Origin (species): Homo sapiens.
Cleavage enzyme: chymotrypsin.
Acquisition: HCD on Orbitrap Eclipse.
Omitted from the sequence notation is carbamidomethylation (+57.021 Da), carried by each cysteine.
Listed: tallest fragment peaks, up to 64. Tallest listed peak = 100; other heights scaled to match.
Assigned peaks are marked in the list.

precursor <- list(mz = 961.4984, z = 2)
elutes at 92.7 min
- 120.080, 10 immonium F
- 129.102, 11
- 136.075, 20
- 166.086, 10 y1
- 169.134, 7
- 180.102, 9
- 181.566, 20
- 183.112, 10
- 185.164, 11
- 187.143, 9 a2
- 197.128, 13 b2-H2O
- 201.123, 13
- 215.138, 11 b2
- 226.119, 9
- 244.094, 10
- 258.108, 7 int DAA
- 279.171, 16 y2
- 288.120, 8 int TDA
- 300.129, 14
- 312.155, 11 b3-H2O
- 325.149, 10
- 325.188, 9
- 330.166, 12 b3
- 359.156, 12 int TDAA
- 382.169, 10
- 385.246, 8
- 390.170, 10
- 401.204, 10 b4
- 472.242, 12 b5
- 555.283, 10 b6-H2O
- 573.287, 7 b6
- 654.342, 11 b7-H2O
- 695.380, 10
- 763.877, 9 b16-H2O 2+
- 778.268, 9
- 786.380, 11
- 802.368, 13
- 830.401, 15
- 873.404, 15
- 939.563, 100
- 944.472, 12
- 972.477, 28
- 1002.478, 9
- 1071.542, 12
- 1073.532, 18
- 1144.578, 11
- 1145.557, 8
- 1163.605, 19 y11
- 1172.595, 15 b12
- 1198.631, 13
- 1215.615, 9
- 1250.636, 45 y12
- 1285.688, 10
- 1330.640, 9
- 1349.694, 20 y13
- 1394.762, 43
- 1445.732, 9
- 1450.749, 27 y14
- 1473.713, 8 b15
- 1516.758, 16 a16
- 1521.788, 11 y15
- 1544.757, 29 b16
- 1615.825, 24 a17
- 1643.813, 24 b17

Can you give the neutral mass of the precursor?
1920.982 Da, obtained as 2 × (m/z − 1.00728).

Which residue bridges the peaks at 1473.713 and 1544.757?
The gap equals 71.044 and corresponds to alanine (A), which has a residue mass of 71.037.

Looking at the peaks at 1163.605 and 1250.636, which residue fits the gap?
The peaks are 87.031 apart, matching serine (S) with residue mass 87.032.

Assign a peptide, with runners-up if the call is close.
LTDAATVSGAERETAAVIF, probability 99%

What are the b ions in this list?
b2, b3, b4, b5, b6, b12, b15, b16 and b17.

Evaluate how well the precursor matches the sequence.
The error is +1.5 ppm, given a calculated m/z of 961.4969.

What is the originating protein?
Acyl-protein thioesterase 2 (LYPLA2, O95372), residues 11 to 29.